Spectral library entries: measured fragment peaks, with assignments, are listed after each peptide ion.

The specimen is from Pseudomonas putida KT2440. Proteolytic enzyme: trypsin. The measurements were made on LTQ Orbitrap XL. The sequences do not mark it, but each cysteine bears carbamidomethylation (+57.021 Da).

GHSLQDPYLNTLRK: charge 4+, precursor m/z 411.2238
Mz:129.102 int:100 ion:y1-H2O
Mz:130.086 int:3 ion:y1-NH3
Mz:136.076 int:24 ion:imm Y
Mz:147.113 int:12 ion:y1
Mz:157.097 int:15
Mz:195.088 int:14 ion:b2
Mz:233.128 int:23 ion:PY-CO internal
Mz:261.123 int:11 ion:PY internal
Mz:264.109 int:10 ion:b3-H2O
Mz:282.119 int:12 ion:b3
Mz:332.703 int:18
Mz:335.533 int:11 ion:y8+++
Mz:377.191 int:11 ion:b4-H2O
Mz:395.204 int:3 ion:b4
Mz:423.223 int:18
Mz:454.268 int:6 ion:y7++
Mz:502.798 int:39 ion:y8++
Mz:551.320 int:21
Mz:631.384 int:19 ion:y5
Mz:664.401 int:38
Mz:744.474 int:26 ion:y6
Mz:907.540 int:7 ion:y7
Confidence: 0.99

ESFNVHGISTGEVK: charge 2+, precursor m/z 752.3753
Mz:120.081 int:21 ion:imm F
Mz:129.102 int:21 ion:y1-H2O
Mz:130.086 int:18 ion:y1-NH3
Mz:147.113 int:44 ion:y1
Mz:246.181 int:52 ion:y2
Mz:262.118 int:5 ion:FN internal
Mz:460.180 int:4 ion:b4-H2O
Mz:464.249 int:12 ion:y9++
Mz:478.189 int:10 ion:b4
Mz:577.258 int:4 ion:b5
Mz:620.322 int:28 ion:y6
Mz:644.336 int:18 ion:y12++
Mz:714.321 int:15 ion:b6
Mz:743.369 int:79 ion:prec-H2O++
Mz:790.428 int:78 ion:y8
Mz:884.421 int:9 ion:b8
Mz:927.485 int:100 ion:y9
Mz:1258.578 int:27 ion:b12
Confidence: 0.99

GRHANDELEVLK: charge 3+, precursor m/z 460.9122
Mz:101.071 int:21
Mz:102.055 int:13 ion:imm E
Mz:110.071 int:25 ion:imm H
Mz:129.102 int:64 ion:y1-H2O
Mz:130.086 int:44 ion:y1-NH3
Mz:147.113 int:66 ion:y1
Mz:173.092 int:6
Mz:175.119 int:28
Mz:221.128 int:97
Mz:260.196 int:27 ion:y2
Mz:268.637 int:30 ion:b5++
Mz:326.150 int:47 ion:b6++
Mz:328.017 int:6
Mz:345.223 int:100
Mz:351.187 int:27 ion:b3
Mz:359.267 int:6 ion:y3
Mz:390.672 int:36 ion:b7++
Mz:433.262 int:15
Mz:443.227 int:20
Mz:444.222 int:25
Mz:447.210 int:6 ion:b8++
Mz:488.306 int:14 ion:y4
Mz:511.735 int:42 ion:b9++
Mz:545.328 int:58
Mz:601.394 int:6 ion:y5
Mz:656.360 int:35
Mz:821.385 int:15
Confidence: 0.99